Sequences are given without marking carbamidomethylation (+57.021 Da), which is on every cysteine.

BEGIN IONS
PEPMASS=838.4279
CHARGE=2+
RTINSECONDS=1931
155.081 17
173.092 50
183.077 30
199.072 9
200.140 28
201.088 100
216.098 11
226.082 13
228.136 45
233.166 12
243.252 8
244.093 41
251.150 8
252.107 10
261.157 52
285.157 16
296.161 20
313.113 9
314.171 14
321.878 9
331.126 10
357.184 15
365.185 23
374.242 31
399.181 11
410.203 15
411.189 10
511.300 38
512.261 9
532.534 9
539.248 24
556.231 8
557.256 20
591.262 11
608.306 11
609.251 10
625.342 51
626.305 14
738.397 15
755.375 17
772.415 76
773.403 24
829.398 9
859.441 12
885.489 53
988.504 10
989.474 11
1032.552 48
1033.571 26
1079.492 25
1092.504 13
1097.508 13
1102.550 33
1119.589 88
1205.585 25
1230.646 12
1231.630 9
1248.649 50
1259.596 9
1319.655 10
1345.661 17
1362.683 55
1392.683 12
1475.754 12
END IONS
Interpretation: EALNESFLFNHLNK
Match probability: 0.99
Modifications: none | Molecular formula: C76H114N20O23 | Precursor error: +2.8 ppm | Explained intensity: 76% | Cleavages seen: 11 of 13 | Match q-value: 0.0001
Ions assigned:
261.157 y2
374.242 y3
511.300 y4
625.342 y5
772.415 y6
885.489 y7
1032.552 y8
1119.589 y9
1248.649 y10
1362.683 y11
1475.754 y12
738.397 y12^2+
201.088 b2
314.171 b3
557.256 b5
608.306 y5-NH3
755.375 y6-NH3
1102.550 y9-NH3
1230.646 y10-H2O
1231.630 y10-NH3
1345.661 y11-NH3
183.077 b2-H2O
296.161 b3-H2O
410.203 b4-H2O
411.189 b4-NH3
539.248 b5-H2O
173.092 a2
200.140 internal LN-CO
216.098 internal NE-CO
226.082 internal NE-H2O
228.136 internal LN
244.093 internal NE
251.150 internal HL
252.107 internal NH
313.113 internal NES-H2O
331.126 internal NES
399.181 internal FNH
512.261 internal LFNH

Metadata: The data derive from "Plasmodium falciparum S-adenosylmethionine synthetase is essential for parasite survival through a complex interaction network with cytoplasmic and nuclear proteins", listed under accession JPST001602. The study characterises S-adenosylmethionine synthetase (PfSAMS) of Plasmodium falciparum with a conditional knockdown and proximity-dependent biotin identification (BioID). Parasite lines expressing PfSAMS fused to GFP-BirA were biotin-labelled, and biotinylated proteins from schizonts or gametocytes were enriched on streptavidin and compared with controls to define the PfSAMS interaction network. Sample conditions: organism: Plasmodium falciparum; strain: NF54; extract: streptavidin pull-down of biotinylated proteins; method: nanoLC-MS/MS Orbitrap Exploris 480 DDA positive mode. Digestion of the proteins employed trypsin. The peptide ions were fragmented by HCD.